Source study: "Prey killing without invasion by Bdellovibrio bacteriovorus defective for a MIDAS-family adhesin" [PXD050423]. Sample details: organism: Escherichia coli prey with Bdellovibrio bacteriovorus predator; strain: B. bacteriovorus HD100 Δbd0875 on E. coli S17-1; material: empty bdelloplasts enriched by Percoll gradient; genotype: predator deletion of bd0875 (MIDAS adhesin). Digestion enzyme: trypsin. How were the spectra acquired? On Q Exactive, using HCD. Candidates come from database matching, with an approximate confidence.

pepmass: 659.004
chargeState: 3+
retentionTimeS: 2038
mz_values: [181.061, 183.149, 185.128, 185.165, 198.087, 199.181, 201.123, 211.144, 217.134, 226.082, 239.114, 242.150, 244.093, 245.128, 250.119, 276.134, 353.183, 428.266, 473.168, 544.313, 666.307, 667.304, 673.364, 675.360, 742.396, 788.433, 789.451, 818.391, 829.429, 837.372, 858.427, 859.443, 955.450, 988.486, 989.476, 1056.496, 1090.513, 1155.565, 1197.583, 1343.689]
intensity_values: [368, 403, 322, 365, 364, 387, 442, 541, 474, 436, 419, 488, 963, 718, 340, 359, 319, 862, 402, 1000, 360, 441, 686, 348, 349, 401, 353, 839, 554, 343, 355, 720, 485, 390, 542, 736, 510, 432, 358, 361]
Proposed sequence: PSANYVGPEDRPFVALDK (confidence 0.60); or QDYTVVIVTHNMQQAAR selected as M+1 (confidence 0.20)
Another sequence also explains some of the peaks.
Marked peaks for the leading candidate: 789.451 y7, 1343.689 y12, 675.360 y6-NH3